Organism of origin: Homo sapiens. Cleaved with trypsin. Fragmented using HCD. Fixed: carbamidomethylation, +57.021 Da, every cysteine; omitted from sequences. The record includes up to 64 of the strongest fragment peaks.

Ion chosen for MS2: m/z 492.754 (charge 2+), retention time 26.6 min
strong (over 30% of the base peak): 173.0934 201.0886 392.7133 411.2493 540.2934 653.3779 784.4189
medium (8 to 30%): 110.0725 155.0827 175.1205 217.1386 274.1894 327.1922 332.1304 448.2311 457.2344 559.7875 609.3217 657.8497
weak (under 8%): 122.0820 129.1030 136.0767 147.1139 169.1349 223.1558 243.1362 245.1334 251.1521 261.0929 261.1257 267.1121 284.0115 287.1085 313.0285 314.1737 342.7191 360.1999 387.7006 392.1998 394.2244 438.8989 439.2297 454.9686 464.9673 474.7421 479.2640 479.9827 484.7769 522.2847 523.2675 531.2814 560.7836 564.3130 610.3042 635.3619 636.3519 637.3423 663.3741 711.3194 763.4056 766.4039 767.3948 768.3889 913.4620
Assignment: AEMLEHVR
Chance of being right: 99%
Modified residues: none | Molecular formula: C41H69N13O13S | Cleavages seen: 7 of 7 | Protein match: Activity-regulated cytoskeleton-associated protein (ARC, Q7LC44) | Residues: 36-43 | Species: Homo sapiens | Measured neutral mass: 983.493 Da
Peak identities: [(110.07, "imm. H"), (173.09, "a2"), (175.12, "y1"), (201.09, "b2"), (217.14, "internal ML-CO"), (243.14, "internal LE"), (245.13, "internal ML"), (261.09, "internal EM"), (267.11, "internal EH"), (274.19, "y2"), (327.19, "y5++"), (332.13, "b3"), (392.71, "y6++"), (394.22, "y3-NH3"), (411.25, "y3"), (448.23, "y7-H2O++"), (457.23, "y7++"), (479.26, "internal LEHV"), (522.28, "y4-H2O"), (523.27, "y4-NH3"), (540.29, "y4"), (635.36, "y5-H2O"), (636.35, "y5-NH3"), (653.38, "y5"), (711.32, "b6"), (766.40, "y6-H2O"), (767.39, "y6-NH3"), (784.42, "y6"), (913.46, "y7")]